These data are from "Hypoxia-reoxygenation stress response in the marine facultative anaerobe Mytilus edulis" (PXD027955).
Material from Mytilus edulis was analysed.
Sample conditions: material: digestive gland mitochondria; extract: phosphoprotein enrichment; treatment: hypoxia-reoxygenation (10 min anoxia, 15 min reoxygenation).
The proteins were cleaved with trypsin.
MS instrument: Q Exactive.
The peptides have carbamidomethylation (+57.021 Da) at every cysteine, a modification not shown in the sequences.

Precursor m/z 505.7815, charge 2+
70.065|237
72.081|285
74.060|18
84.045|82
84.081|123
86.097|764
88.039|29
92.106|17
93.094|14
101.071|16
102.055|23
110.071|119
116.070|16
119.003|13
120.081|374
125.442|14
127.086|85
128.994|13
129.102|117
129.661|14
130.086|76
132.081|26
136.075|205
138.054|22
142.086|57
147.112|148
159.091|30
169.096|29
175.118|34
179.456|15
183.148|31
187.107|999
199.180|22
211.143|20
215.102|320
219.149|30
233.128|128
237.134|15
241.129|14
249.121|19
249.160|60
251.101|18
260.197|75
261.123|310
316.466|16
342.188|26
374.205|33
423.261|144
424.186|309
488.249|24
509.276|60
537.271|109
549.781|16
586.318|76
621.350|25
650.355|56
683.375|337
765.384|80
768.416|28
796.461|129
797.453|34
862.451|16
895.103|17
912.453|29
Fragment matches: y(1) +K = 147.112; y(2) +L = 260.197; y(3) +Y = 423.261; y(4) +Y = 586.318; y(5) +P = 683.375; y(5)(2+) = 342.188; y(6) +L = 796.461; b(2) +DV = 215.102; y(1)-18 = 129.102; y(1)-17 = 130.086; a(1) = 88.039; a(2) = 187.107; internal LP-28 = 183.148; internal LP = 211.143; internal PY-28 = 233.128; internal PY = 261.123; internal LPY = 374.205; internal PYY = 424.186; internal LPYY = 537.271; immonium P = 70.065; immonium V = 72.081; immonium K-17 = 84.081; immonium L/I = 86.097; immonium Y = 136.075
Best match: DVLPYYLK 99%
Monoisotopic mass: 1009.5484 Da
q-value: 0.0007
Residues whose order the peaks leave open: D1-V2